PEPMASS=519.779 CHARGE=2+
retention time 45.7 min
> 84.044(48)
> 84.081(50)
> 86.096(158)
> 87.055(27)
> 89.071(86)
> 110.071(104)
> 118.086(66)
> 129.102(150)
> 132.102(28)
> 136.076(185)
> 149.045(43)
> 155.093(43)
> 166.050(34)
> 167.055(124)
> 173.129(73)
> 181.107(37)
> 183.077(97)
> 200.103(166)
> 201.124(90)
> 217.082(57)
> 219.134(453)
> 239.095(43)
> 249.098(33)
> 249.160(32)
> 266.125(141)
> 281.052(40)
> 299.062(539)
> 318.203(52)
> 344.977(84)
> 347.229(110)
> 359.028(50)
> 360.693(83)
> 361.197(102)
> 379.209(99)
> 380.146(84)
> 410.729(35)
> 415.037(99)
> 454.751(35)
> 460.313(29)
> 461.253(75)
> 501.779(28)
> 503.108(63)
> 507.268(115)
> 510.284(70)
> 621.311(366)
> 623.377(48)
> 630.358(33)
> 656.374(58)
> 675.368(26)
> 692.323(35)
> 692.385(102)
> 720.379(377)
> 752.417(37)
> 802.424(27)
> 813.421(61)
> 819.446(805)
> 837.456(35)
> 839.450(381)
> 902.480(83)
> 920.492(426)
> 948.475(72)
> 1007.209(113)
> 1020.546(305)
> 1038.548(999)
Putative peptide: AQSEYIKSL
Estimated confidence: 0.99
Modified residues: none
Elemental formula: C46H75N11O16
Monoisotopic mass: 1037.5393 Da
Explained intensity: 35%
Cleavages seen: 7 of 8
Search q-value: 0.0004
Protein match: Coiled-coil domain-containing protein 77 (CCDC77, Q9BR77)
Position in protein: 341-349
Organism: Homo sapiens
Precursor neutral mass: 1037.543 Da
Order not fixed by the main ion series: A1-Q2
Explained peaks: 1038.548 = parent, 219.134 = y2, 839.450 = y7, 136.076 = imm(Y), 200.103 = b2, 86.096 = imm(L/I), 347.229 = y3, 183.077 = b2-NH3, 201.124 = y2-H2O, 380.146 = internal-SEY, 84.081 = imm(K-NH3), 84.044 = imm(E-H2O), 623.377 = y5, 752.417 = y6, 692.323 = b6, 460.313 = y4, 132.102 = y1

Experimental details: Taxon: Homo sapiens. The sample: run type: fraction series; strain: SK-N-MC expressing HLA-A*02:01; material: cells; health: Ewing sarcoma; treatment: untreated; extract: HLA class I peptides (bb7.2 immunoprecipitation); fraction: 6. The peptides were not produced by a protease digestion step. Instrument of acquisition: Orbitrap Fusion.